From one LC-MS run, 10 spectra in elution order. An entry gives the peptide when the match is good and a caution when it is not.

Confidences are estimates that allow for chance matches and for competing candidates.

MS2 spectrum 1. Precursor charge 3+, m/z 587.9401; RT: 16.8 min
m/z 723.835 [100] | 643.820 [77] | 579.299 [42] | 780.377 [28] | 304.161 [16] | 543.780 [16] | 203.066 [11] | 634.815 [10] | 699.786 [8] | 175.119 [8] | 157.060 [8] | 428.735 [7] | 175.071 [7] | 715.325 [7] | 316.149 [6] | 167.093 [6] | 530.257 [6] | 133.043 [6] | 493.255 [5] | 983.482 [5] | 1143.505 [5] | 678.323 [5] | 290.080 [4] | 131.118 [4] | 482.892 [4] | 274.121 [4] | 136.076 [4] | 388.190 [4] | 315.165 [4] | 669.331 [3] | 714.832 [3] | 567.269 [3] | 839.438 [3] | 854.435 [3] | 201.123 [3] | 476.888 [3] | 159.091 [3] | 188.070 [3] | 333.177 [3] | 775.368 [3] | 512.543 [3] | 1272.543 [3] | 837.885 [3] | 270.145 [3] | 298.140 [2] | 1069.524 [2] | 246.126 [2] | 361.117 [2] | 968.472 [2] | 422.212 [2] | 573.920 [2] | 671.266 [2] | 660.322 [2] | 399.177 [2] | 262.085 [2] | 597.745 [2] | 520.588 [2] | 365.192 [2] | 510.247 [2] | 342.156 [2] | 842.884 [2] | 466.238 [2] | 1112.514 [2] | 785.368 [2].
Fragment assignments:
175.119  y1
304.161  y2
530.257  y4
428.735  y7(2+)
493.255  y8(2+)
543.780  y9(2+)
579.299  y10(2+)
643.820  y11(2+)
723.835  y12(2+)
482.892  y12(3+)
780.377  y13(2+)
520.588  y13(3+)
837.885  y14(2+)
203.066  b2
316.149  b3
669.331  y5-NH3
839.438  y7-NH3
968.472  y8-NH3
1069.524  y9-NH3
634.815  y11-H2O(2+)
714.832  y12-H2O(2+)
715.325  y12-NH3(2+)
298.140  b3-H2O
175.071  a2
246.126  int LC[+57.0215]-CO
262.085  int C[+57.0215]E-CO
274.121  int LC[+57.0215]
290.080  int C[+57.0215]E
361.117  int C[+57.0215]EA
133.043  imm(C(cam))
Putative peptide: SDLC[+57.0215]EATEAVRPEER
Probability correct: 99%
Runners-up: none close
PTMs: carbamidomethylation on C4 | Explained intensity: 79% | Species: Mus musculus | Measured neutral mass: 1760.798 Da | Peptide ends: one end was not made by the enzyme

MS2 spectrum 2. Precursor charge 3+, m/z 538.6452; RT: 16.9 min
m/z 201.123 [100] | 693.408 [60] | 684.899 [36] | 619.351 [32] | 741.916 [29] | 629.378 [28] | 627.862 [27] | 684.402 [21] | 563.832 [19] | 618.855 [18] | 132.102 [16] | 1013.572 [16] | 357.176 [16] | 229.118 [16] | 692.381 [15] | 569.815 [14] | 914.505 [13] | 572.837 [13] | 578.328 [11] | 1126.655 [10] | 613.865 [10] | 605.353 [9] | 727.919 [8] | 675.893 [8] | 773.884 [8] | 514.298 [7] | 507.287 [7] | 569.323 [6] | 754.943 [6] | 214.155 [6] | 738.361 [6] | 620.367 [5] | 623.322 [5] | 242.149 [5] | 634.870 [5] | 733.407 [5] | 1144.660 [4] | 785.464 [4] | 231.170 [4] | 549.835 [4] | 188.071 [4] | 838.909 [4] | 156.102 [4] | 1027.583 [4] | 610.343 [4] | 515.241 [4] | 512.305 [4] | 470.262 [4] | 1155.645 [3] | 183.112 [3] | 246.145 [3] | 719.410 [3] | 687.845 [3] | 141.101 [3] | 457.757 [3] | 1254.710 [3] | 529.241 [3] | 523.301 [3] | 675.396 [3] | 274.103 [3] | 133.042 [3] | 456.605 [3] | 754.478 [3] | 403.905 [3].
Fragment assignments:
132.102  y1
231.170  y2
523.301  y9(2+)
1144.660  y10
572.837  y10(2+)
629.378  y11(2+)
693.408  y12(2+)
229.118  b2
357.176  b3
470.262  b4
569.323  b5
634.870  b11(2+)
692.381  b12(2+)
741.916  b13(2+)
1027.583  y9-H2O
514.298  y9-H2O(2+)
1126.655  y10-H2O
563.832  y10-H2O(2+)
620.367  y11-H2O(2+)
684.402  y12-H2O(2+)
684.899  y12-NH3(2+)
733.407  b13-NH3(2+)
201.123  a2
214.155  int IQ-CO
242.149  int IQ
274.103  int SAD
Putative peptide: DIQIVERKKSADVL
Probability correct: 99%
Runners-up: none close
PTMs: none | Explained intensity: 62% | Species: Mus musculus | Measured neutral mass: 1612.914 Da | Peptide ends: one end was not made by the enzyme

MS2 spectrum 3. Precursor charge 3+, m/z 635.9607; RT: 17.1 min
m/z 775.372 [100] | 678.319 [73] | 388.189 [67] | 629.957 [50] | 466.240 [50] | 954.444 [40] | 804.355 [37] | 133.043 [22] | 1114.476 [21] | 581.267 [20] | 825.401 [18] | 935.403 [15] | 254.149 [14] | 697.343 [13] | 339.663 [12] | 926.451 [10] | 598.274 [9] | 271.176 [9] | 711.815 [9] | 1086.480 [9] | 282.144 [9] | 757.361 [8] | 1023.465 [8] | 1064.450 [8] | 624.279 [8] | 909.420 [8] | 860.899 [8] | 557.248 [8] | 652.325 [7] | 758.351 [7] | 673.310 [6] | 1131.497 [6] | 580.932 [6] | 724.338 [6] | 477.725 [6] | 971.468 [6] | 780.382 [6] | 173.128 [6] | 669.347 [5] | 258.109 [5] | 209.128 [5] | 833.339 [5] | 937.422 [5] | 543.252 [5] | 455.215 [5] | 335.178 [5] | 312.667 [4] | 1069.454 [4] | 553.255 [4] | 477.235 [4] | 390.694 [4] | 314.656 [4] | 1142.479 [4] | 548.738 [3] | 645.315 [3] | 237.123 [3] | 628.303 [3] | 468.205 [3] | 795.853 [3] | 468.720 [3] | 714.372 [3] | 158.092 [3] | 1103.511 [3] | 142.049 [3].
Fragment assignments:
466.240  y4
581.267  y5
678.319  y6
339.663  y6(2+)
775.372  y7
388.189  y7(2+)
935.403  y8
468.205  y8(2+)
1064.450  y9
724.338  y12(2+)
804.355  y13(2+)
860.899  y14(2+)
714.372  b5
971.468  b7
1131.497  b8
757.361  y7-H2O
758.351  y7-NH3
282.144  b2-NH3
598.274  b4-NH3
697.343  b5-NH3
825.401  b6-NH3
954.444  b7-NH3
477.235  b7-H2O(2+)
477.725  b7-NH3(2+)
1114.476  b8-NH3
557.248  b8-H2O(2+)
711.815  b11-H2O(2+)
158.092  a1
271.176  a2
1103.511  a8
629.957  prec-H2O(3+)
258.109  int QE
133.043  imm(C(cam))
Putative peptide: [+57.0215]-QLC[+57.0215]RVQEC[+57.0215]PPDGRSF
Probability correct: 35%
Runners-up: none close
Measured neutral mass: 1904.860 Da

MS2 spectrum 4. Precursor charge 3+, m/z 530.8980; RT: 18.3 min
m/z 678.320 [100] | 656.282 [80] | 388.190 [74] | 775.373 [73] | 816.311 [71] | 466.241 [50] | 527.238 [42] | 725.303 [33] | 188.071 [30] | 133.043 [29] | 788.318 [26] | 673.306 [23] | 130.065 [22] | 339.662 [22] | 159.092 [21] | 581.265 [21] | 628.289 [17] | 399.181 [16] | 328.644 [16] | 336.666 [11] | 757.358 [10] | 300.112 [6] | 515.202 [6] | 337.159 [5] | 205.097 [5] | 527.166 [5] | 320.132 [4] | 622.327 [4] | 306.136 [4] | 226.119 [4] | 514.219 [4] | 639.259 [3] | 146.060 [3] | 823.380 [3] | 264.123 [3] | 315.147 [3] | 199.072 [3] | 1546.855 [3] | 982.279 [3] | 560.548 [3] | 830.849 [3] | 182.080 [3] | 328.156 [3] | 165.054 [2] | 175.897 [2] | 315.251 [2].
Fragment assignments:
466.241  y4
581.265  y5
678.320  y6
339.662  y6(2+)
775.373  y7
388.190  y7(2+)
300.112  b2
399.181  b3
527.238  b4
264.123  b4(2+)
656.282  b5
328.644  b5(2+)
816.311  b6
757.358  y7-H2O
639.259  b5-NH3
320.132  b5-NH3(2+)
628.289  a5
788.318  a6
133.043  imm(C(cam))
Putative peptide: C[+39.9949]RVQEC[+57.0215]PPDGRSF
Probability correct: 75%
Runners-up: none close
Measured neutral mass: 1589.672 Da

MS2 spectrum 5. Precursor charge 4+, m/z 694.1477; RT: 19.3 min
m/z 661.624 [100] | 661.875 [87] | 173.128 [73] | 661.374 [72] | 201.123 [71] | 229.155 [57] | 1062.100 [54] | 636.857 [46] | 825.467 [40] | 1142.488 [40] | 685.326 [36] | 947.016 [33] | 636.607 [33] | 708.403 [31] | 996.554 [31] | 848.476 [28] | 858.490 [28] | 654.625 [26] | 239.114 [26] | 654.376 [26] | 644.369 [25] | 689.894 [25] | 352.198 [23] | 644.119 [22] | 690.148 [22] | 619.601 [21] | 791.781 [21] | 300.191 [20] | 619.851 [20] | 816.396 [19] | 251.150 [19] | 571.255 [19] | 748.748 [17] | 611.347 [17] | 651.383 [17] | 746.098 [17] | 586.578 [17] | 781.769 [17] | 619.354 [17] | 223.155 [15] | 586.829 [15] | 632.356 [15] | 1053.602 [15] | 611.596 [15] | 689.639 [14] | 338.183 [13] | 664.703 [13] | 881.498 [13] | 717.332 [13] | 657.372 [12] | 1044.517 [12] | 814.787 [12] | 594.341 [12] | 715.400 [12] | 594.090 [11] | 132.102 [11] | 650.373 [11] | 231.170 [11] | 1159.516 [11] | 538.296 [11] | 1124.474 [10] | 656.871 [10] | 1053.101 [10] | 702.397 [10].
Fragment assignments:
132.102  y1
231.170  y2
632.356  y6
1062.100  y19(2+)
708.403  y19(3+)
746.098  y20(3+)
791.781  y21(3+)
825.467  y22(3+)
619.354  y22(4+)
858.490  y23(3+)
644.119  y23(4+)
201.123  b2
300.191  b3
538.296  b5
651.383  b6
848.476  b23(3+)
881.498  b24(3+)
1053.101  y19-H2O(2+)
657.372  b13-H2O(2+)
173.128  a2
689.639  prec-H2O(4+)
689.894  prec-NH3(4+)
338.183  int VTH
352.198  int THI
619.601  y22(4+) isotope
619.851  y22(4+) 2nd isotope
644.369  y23(4+) isotope
690.148  prec-NH3(4+) isotope
1053.602  y19-H2O(2+) isotope
Putative peptide: SLVTHIPAGARDIQIVERK[+57.0215]KSADVL
Probability correct: 20%
Runners-up: SLVTHIPAGARDIQIVERKK[+57.0215]SADVL (5%); SLVTHIPAGARD[+57.0215]IQIVERKKSADVL (5%)
Same sequence; the site is what is uncertain.
Measured neutral mass: 2772.562 Da

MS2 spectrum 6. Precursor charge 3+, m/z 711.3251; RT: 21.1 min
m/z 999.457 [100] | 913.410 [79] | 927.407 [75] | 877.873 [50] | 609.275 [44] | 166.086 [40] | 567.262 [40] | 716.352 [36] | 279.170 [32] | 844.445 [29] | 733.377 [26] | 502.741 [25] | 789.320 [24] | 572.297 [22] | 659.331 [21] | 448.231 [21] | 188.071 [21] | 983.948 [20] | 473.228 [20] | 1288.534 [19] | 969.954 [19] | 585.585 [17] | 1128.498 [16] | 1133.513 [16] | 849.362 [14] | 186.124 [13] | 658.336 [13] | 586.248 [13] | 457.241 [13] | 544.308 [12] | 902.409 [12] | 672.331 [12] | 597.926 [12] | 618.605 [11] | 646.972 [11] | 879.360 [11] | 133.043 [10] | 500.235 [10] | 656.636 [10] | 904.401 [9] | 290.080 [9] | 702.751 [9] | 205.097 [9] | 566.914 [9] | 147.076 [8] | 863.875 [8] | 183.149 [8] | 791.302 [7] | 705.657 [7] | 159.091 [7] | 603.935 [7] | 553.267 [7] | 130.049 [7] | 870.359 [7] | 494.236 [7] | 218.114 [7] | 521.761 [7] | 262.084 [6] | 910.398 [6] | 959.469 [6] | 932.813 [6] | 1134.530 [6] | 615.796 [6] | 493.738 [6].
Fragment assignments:
166.086  y1
279.170  y2
789.320  y7
902.409  y8
999.457  y9
1128.498  y10
1288.534  y11
910.398  y16(2+)
473.228  b4
572.297  b5
659.331  b6
716.352  b7
844.445  b8
502.741  b9(2+)
1133.513  b10
567.262  b10(2+)
672.331  b12(2+)
849.362  b15(2+)
877.873  b16(2+)
927.407  b17(2+)
983.948  b18(2+)
493.738  b9-H2O(2+)
705.657  prec-NH3(3+)
186.124  int GK
262.084  int C[+57.0215]E-CO
290.080  int C[+57.0215]E
133.043  imm(C(cam))
494.236  b9-H2O(2+) isotope
Putative peptide: RGVC[+57.0215]VSGKC[+57.0215]EPIGC[+57.0215]DGVLF with a sodium ion in place of a proton (+21.982 Da) (unlocalised)
Probability correct: 90%
Runners-up: none close
Species: Mus musculus | Measured neutral mass: 2130.953 Da

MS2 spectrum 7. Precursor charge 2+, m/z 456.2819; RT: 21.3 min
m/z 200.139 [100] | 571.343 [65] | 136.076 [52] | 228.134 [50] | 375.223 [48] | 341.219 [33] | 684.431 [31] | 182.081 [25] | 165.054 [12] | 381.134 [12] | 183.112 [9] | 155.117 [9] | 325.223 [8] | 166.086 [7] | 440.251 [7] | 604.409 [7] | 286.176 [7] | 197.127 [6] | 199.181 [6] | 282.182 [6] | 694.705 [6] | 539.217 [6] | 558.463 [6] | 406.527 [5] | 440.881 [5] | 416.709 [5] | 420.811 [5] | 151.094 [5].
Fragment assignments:
375.223  y3
571.343  y5
286.176  y5(2+)
684.431  y6
228.134  b2
341.219  b3
200.139  a2
197.127  int PV
325.223  int PVK
440.251  int PVKD
Putative peptide: NLLPVKDL
Probability correct: 65%
Runners-up: none close
Measured neutral mass: 910.549 Da

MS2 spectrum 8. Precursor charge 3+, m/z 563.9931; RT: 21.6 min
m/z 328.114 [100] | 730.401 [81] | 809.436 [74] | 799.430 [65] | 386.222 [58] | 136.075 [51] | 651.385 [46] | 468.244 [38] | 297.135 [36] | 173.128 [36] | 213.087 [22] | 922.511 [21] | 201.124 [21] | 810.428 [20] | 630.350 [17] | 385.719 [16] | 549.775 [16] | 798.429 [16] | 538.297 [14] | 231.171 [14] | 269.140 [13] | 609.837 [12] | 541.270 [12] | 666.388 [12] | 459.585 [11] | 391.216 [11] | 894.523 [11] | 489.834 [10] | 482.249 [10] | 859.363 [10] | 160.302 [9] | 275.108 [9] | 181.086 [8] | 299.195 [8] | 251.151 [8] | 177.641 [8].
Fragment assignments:
231.171  y2
201.124  b2
538.297  b5
651.385  b6
609.837  b12(2+)
666.388  b13(2+)
730.401  b14(2+)
173.128  a2
Putative peptide: SLVTHIPAGARDIQIV
Probability correct: 90%
Runners-up: none close
PTMs: none | Explained intensity: 26% | Species: Mus musculus | Measured neutral mass: 1688.957 Da | Peptide ends: one end was not made by the enzyme

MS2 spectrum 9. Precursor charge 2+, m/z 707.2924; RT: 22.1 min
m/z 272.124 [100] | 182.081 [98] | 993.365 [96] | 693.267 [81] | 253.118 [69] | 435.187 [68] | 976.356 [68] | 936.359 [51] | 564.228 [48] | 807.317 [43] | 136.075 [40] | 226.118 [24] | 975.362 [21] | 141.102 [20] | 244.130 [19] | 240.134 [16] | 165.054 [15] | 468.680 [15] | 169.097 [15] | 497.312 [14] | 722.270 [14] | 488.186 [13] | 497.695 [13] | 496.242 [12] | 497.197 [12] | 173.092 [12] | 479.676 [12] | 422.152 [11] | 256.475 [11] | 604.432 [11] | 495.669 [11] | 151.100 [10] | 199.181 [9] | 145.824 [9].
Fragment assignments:
182.081  y1
253.118  y2
272.124  b2
435.187  b3
564.228  b4
693.267  b5
807.317  b6
936.359  b7
975.362  b8-H2O
976.356  b8-NH3
244.130  a2
141.102  int PA-CO
169.097  int PA
226.118  int GPA
240.134  int PAA
136.075  imm(Y)
Putative peptide: [+57.0215]-VDYEENEGPAAY
Probability correct: 75%
Runners-up: none close
Measured neutral mass: 1412.570 Da

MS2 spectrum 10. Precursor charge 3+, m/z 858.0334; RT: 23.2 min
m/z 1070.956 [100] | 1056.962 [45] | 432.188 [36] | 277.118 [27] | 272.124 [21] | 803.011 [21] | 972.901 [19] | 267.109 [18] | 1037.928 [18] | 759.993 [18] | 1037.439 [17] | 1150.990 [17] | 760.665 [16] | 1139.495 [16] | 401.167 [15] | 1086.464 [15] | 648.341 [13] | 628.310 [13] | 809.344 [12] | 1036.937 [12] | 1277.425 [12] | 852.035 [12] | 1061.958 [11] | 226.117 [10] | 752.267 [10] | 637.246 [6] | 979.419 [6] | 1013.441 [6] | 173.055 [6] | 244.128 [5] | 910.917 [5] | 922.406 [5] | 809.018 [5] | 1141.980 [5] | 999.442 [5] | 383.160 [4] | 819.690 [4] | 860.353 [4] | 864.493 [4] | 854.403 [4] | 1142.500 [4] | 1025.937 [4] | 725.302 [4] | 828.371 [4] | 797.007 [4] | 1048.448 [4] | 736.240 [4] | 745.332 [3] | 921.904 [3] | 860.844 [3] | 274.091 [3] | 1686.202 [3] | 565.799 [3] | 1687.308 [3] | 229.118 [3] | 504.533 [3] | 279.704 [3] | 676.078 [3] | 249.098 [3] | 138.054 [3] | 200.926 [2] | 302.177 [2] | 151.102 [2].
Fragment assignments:
432.188  y3
628.310  y5
854.403  y7
648.341  y11(2+)
910.917  y15(2+)
979.419  y16(2+)
1036.937  y17(2+)
1086.464  y18(2+)
1150.990  y19(2+)
819.690  y21(3+)
173.055  b2
272.124  b3
401.167  b4
752.267  b7
1277.425  b11
972.901  b17(2+)
1070.956  b19(2+)
1139.495  b20(2+)
277.118  y2-H2O
1141.980  y19-H2O(2+)
383.160  b4-H2O
1061.958  b19-H2O(2+)
244.128  a3
852.035  prec-H2O(3+)
229.118  int VE
249.098  int HE-H2O
267.109  int HE
1037.439  y17(2+) isotope
Putative peptide: DGVEVDDSYC[+57.0215]DALTRPEPVHEF plus a sodium ion in place of a proton (+21.982 Da), site not determined
Probability correct: 90%
Runners-up: none close
Species: Mus musculus | Measured neutral mass: 2571.078 Da

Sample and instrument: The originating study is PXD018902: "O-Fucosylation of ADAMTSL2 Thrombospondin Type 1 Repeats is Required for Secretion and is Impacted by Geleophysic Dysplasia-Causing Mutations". The sample originates from Mus musculus. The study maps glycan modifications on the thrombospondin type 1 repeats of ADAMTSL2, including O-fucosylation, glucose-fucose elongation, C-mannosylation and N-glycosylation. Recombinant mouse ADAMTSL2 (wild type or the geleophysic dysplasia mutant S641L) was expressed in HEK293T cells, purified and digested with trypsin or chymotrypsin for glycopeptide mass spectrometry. Sample conditions: strain: HEK293T (expression host); material: purified recombinant ADAMTSL2-Myc-6xHis protein. The digesting enzyme was chymotrypsin. The measurements used Q Exactive as the mass spectrometer and HCD for fragmentation.